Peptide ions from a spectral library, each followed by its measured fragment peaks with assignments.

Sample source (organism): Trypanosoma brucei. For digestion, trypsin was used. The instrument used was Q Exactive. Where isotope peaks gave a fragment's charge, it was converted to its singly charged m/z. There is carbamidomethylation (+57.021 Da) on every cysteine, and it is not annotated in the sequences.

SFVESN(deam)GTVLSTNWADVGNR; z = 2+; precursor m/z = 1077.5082
110.072	3	?
120.081	10	immonium F
129.103	7	?
136.076	7	?
138.055	3	?
159.092	5	immonium W
169.098	3	?
175.119	12	y(1)
201.124	5	internal TV
207.113	31	a(2)
219.150	3	?
229.119	13	internal VE
235.108	54	b(2)
289.159	7	y(2)
303.179	12	?
316.152	4	internal VES
329.159	3	y(3)-17
331.175	3	?
334.176	20	b(3)
343.124	4	?
346.184	40	y(3)
348.119	3	?
431.179	3	internal VESN(deam)
442.194	8	?
445.254	49	y(4)
454.159	5	?
463.221	11	b(4)
472.168	8	?
553.221	6	?
560.279	22	y(5)
571.237	8	?
589.247	4	?
628.343	24	?
631.318	25	y(6)
647.271	3	b(6)-18
722.305	4	b(7)
741.423	7	?
787.329	8	?
805.335	16	b(8)-18
817.396	21	y(7)
823.346	3	b(8)
830.055	3	?
886.391	6	?
904.406	9	b(9)-18
922.411	4	b(9)
931.439	21	y(8)
953.574	4	?
981.752	3	?
1032.489	35	y(9)
1102.492	5	y(10)-17
1119.519	100	y(10)
1215.571	8	y(11)-17
1232.604	96	y(11)
1331.673	27	y(12)
1333.661	4	?
1432.737	6	?
1433.696	3	?
1489.739	18	y(14)
1491.718	4	?
1604.749	3	?
1605.738	5	?
1691.804	6	y(16)
1692.764	4	?
1717.839	3	?
Match confidence: 99%

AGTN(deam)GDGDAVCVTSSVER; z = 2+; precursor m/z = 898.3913
110.072	3	?
126.055	10	?
129.103	8	?
136.076	20	?
138.055	15	?
168.066	9	?
175.119	17	y(1)
199.183	2	?
204.087	9	?
212.103	2	b(3)-18
230.113	3	b(3)
285.120	2	?
288.083	7	internal N(deam)GD
345.141	2	b(4)
383.167	2	?
384.153	2	b(5)-18
389.132	3	internal TN(deam)GD
428.142	2	?
454.207	2	?
460.127	2	?
490.264	6	y(4)
493.717	3	?
499.180	4	b(6)-18
526.255	2	?
531.163	2	?
543.168	2	?
577.293	15	y(5)
584.264	2	?
596.279	3	?
614.205	2	?
630.237	3	?
653.214	2	?
671.225	7	b(8)-18
678.341	48	y(6)
686.332	2	?
689.239	2	b(8)
703.730	2	?
724.250	2	?
742.260	3	b(9)-18
756.381	2	?
764.394	2	?
765.409	3	?
777.409	20	y(7)
811.332	3	?
813.927	10	?
834.850	2	?
861.961	3	?
862.455	7	?
889.386	2	precursor-18^2+
908.415	2	?
937.444	100	y(8)
1001.558	2	?
1015.462	4	?
1036.511	32	y(9)
1107.543	29	y(10)
1222.576	2	y(11)
1279.605	17	y(12)
1394.611	4	y(13)
1452.653	2	?
1582.263	2	?
1624.856	6	?
1637.717	2	?
1811.338	2	?
1820.948	26	?
Match confidence: 99%

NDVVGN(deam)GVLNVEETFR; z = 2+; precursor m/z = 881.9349
101.071	2	?
104.053	2	?
110.072	6	?
120.081	10	immonium F
129.103	7	?
130.087	4	?
136.076	10	?
141.066	2	?
147.113	6	?
159.092	4	?
169.098	3	?
171.151	2	?
175.119	7	y(1)
183.150	3	?
186.089	5	?
197.129	1	?
199.181	6	?
201.123	1	internal VE-28
202.082	6	a(2)
211.146	1	?
212.104	1	?
213.086	2	?
216.099	1	?
226.120	2	?
227.176	1	?
228.134	1	internal LN
229.119	2	internal VE
230.078	32	b(2)
245.131	1	?
246.125	2	?
284.124	3	?
294.112	1	?
300.156	1	?
301.151	8	a(3)
311.135	2	b(3)-18
312.119	2	b(3)-17
329.147	47	b(3)
357.250	8	?
428.216	4	b(4)
552.280	3	y(4)
553.822	4	?
596.280	1	?
633.331	4	?
636.344	2	?
681.319	6	y(5)
690.371	1	?
733.397	9	?
734.386	7	?
773.367	4	?
780.389	5	y(6)
853.954	4	?
874.460	8	?
894.434	10	y(7)
937.492	1	?
954.472	1	?
955.460	1	?
1007.514	16	y(8)
1085.535	5	?
1163.599	13	y(10)
1179.599	1	?
1278.637	5	y(11)
1335.657	38	y(12)
1434.718	20	y(13)
1764.934	100	?
Match confidence: 99%

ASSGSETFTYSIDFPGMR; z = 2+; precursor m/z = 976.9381
120.081	28	immonium F
129.103	53	?
136.076	44	immonium Y
147.113	21	?
159.077	7	b(2)
175.119	37	y(1)
185.165	19	?
187.144	10	?
213.160	21	?
217.082	15	?
226.155	7	?
228.098	18	b(3)-18
240.136	13	?
244.166	51	?
246.108	7	b(3)
256.093	93	internal GSE-18
258.145	14	?
274.104	68	internal GSE
303.178	47	?
327.166	18	?
341.179	17	?
345.179	8	?
355.162	100	?
358.209	56	?
373.172	59	?
373.210	11	?
443.205	12	y(4)-17
457.279	17	?
460.235	61	y(4)
468.244	15	?
486.257	21	?
570.363	45	?
607.304	98	y(5)
609.324	27	?
628.344	87	?
722.325	29	y(6)
726.447	27	?
741.422	33	?
764.431	7	?
767.390	15	?
797.481	12	?
810.788	14	?
835.465	37	?
840.491	24	?
911.528	12	?
922.443	64	y(8)
939.349	7	?
953.580	13	?
1021.570	18	?
1026.543	13	?
1050.574	10	?
1085.507	63	y(9)
1155.593	37	?
1186.558	49	y(10)
1187.577	24	?
1246.699	24	?
1302.666	60	?
1333.632	36	y(11)
1334.617	16	?
1350.730	93	?
1352.703	15	?
1434.656	34	y(12)
1465.725	58	?
1467.718	8	?
Match confidence: 99%

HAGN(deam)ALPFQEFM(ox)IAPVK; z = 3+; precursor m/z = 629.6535
101.071	14	immonium Q
102.056	5	immonium E
110.072	15	immonium H
120.081	37	immonium F
127.087	3	?
129.103	20	y(1)-18
130.065	3	?
130.086	12	y(1)-17
133.043	4	?
133.061	12	?
136.076	38	?
143.118	3	?
147.113	27	y(1)
159.077	9	internal N(deam)A-28
159.091	7	?
169.134	7	internal PV-28
173.129	11	?
175.119	18	?
187.071	9	internal N(deam)A
187.107	14	?
197.128	5	internal PV
201.123	10	?
209.104	19	b(2)
212.104	3	?
213.159	3	?
217.134	20	internal PF-28
235.108	24	?
240.098	3	internal QE-18
245.128	8	internal PF
249.160	7	?
258.108	11	internal QE
263.104	16	?
295.140	14	?
331.666	4	b(7)^2+
343.234	41	y(3)
358.171	3	?
373.186	11	internal PFQ
381.153	7	b(4)
409.207	8	?
414.271	19	y(4)
452.189	31	b(5)
495.224	5	?
495.696	4	?
527.347	3	?
533.753	4	b(10)^2+
537.278	15	a(6)
547.254	4	?
565.273	100	b(6)
608.306	4	?
609.322	10	?
675.398	3	?
721.390	7	?
724.347	9	?
760.394	4	?
781.393	4	?
786.439	5	?
809.392	12	b(8)
821.452	10	y(7)
871.415	15	?
881.420	28	?
886.503	4	y(8)-64
950.493	13	y(8)
994.495	5	?
1014.554	7	?
Match confidence: 98%